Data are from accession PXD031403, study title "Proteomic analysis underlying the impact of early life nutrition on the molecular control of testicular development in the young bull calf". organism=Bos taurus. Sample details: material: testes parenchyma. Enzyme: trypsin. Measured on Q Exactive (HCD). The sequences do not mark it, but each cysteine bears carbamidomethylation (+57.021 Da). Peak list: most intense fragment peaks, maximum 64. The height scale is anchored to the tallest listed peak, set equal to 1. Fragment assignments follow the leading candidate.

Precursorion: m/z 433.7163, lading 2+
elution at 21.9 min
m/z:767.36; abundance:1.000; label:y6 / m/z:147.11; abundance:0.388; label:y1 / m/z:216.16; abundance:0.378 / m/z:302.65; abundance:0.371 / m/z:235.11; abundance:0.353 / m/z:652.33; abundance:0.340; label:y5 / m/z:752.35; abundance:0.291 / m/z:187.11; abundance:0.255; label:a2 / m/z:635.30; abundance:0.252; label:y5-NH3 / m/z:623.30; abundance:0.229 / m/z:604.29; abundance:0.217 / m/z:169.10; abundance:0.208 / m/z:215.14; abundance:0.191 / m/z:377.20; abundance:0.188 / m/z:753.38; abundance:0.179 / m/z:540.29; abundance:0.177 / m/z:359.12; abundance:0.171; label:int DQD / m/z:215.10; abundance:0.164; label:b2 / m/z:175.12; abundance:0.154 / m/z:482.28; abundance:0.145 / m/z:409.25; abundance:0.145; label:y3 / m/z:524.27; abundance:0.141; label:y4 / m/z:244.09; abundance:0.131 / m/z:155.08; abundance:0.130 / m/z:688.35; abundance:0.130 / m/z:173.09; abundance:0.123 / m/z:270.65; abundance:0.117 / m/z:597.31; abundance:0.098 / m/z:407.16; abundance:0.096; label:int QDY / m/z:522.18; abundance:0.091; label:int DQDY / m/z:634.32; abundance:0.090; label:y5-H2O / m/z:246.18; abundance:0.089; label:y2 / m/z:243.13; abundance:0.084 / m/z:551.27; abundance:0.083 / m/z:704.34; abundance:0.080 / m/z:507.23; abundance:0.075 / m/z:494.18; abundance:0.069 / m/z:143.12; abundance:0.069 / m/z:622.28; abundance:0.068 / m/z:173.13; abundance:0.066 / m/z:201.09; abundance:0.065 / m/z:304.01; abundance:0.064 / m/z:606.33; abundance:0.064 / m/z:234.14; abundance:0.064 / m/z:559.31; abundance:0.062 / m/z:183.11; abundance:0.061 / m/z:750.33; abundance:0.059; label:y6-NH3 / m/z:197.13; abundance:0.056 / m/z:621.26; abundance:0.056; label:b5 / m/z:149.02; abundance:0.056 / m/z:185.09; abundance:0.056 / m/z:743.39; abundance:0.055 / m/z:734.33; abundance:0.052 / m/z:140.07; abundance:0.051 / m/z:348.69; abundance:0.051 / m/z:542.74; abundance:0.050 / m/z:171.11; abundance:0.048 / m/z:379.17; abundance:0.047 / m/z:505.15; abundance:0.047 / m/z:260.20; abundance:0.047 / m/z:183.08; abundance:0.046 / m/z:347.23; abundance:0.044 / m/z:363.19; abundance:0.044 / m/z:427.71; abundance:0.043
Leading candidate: VDQDYVK
ID confidence: 0.99
Modifications: none; Elemental formula: C38H59N9O14; Matched intensity: 37%; Bonds covered: 6 of 6; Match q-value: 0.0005; From protein: sphinganine-1-phosphate aldolase (SGPL1, A0A3Q1LM94); Protein positions: 138-144; Measured neutral mass: 865.418 Da; Order taken from the database: none